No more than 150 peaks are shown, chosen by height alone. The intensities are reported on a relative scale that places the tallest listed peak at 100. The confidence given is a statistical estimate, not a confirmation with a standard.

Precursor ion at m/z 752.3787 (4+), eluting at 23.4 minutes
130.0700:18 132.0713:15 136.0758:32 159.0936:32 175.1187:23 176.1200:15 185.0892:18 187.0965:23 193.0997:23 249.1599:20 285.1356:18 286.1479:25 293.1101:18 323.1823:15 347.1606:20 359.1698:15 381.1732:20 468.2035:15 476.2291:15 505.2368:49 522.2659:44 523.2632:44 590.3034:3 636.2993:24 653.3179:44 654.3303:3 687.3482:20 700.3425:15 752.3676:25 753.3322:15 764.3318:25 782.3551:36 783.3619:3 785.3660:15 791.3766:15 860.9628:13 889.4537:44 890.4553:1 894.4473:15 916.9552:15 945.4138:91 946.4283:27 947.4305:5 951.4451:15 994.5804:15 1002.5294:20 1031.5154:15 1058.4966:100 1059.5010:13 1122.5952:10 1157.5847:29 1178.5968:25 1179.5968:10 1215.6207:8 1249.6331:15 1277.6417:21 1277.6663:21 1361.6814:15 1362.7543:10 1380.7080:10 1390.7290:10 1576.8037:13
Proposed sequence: FHLTEVHSLNVLEGSWVLYEMPSYR
Probability correct: 99%
Could also be: n/a
Modifications: none
Elemental formula: C139H204N34O39S
Error: +3.7 ppm
Intensity explained: 50%
Cleavages seen: 13 of 24
Protein match: Gamma-crystallin B (CRYGB, P02526)
Precursor neutral mass: 3005.486 Da
Assigned peaks:
mz,ion
136.0758,Imm-Y
159.0936,Imm-W
175.1187,y1+
285.1356,b2+
476.2291,b8++
505.2368,y4-NH3+
522.2659,y4+
653.3179,y5+
764.3318,y6-H2O+
782.3551,y6+
783.3619,y6+ 13C
916.9552,b16-NH3++
945.4138,y7+
1058.4966,y8+
1059.5010,y8+ 13C
1157.5847,y9+
1178.5968,b10+
1179.5968,b10+ 13C
1277.6663,b11+
1361.6814,y23++
1362.7543,a12+
1390.7290,b12+
1576.8037,b14+

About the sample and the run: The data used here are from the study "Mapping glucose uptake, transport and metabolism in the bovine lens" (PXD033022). Source species: Bos taurus. Digestion: trypsin. Spectra from TripleTOF 5600.